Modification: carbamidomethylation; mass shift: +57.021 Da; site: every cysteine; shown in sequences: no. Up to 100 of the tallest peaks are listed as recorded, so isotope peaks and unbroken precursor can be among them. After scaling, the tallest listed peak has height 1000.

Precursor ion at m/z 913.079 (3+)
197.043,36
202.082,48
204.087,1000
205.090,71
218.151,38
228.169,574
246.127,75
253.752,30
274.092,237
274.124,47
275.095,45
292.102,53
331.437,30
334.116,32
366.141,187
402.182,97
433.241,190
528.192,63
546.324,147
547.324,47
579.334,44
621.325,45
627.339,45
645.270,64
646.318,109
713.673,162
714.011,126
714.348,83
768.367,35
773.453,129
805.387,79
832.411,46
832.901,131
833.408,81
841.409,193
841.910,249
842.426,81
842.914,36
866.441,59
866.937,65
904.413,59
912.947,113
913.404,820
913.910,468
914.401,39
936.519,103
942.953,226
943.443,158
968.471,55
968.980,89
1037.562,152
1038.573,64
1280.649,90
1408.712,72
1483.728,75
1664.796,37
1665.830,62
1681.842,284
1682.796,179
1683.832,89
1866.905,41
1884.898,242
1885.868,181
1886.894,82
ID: CLQNETYNILSQAK with an N-glycan of about 1054 Da, composition not settled, taking the precursor as the M+1 isotope peak
Est. probability: 90%
Other candidates: none found
Measured neutral mass: 2736.215 Da
Identified fragments: [(218.15, "y2"), (433.24, "y4"), (546.32, "y5"), (773.45, "y7"), (936.52, "y8"), (1037.56, "y9"), (1280.65, "y11"), (1408.71, "y12"), (274.12, "b2"), (402.18, "b3"), (645.27, "b5"), (246.13, "a2"), (204.09, "ox HexNAc"), (366.14, "ox HexHexNAc"), (528.19, "ox Hex2HexNAc"), (841.41, "Y0^2"), (942.95, "Y1^2"), (1681.84, "Y0"), (1884.90, "Y1"), (205.09, "ox HexNAc 13C"), (547.32, "y5 13C"), (841.91, "Y0^2 13C"), (1038.57, "y9 13C")]

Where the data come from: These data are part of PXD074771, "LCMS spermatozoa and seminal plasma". Biological source: Equus caballus. Experimental condition: material: spermatozoa (semen pellet). Enzyme used for proteolysis: trypsin. MS/MS on Q Exactive HF, fragmentation by HCD.